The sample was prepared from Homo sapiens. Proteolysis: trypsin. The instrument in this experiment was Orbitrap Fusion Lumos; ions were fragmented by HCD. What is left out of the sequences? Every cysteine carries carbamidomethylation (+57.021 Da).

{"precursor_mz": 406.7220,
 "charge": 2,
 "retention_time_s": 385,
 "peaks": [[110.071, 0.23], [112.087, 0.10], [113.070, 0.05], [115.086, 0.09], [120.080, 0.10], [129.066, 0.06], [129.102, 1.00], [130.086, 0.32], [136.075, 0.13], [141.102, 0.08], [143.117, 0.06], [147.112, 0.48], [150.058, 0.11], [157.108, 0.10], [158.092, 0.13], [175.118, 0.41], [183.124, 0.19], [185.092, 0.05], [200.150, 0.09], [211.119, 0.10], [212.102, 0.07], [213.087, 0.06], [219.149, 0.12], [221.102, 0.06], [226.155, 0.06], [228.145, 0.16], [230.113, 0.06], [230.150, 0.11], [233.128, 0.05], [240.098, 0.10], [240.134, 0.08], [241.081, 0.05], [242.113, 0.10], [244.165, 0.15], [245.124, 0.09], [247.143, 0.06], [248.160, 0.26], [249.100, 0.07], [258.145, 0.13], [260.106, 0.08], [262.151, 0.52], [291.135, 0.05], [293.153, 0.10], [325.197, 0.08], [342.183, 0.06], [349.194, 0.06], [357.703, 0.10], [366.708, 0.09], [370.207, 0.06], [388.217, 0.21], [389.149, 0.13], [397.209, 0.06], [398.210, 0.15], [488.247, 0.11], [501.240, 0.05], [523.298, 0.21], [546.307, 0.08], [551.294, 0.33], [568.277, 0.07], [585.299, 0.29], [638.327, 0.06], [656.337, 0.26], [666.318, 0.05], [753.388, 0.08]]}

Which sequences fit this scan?
RAPPESR
ID confidence: 98%

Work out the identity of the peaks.
175.118 y1, 262.151 y2, 488.247 y4, 585.299 y5, 293.153 y5 2+, 656.337 y6, 228.145 b2, 325.197 b3, 551.294 b5, 638.327 b6, 157.108 y1-H2O, 158.092 y1-NH3, 245.124 y2-NH3, 568.277 y5-NH3, 211.119 b2-NH3, 200.150 a2, 523.298 a5, 398.210 parent-NH3 2+, 112.087 Imm-R-NH3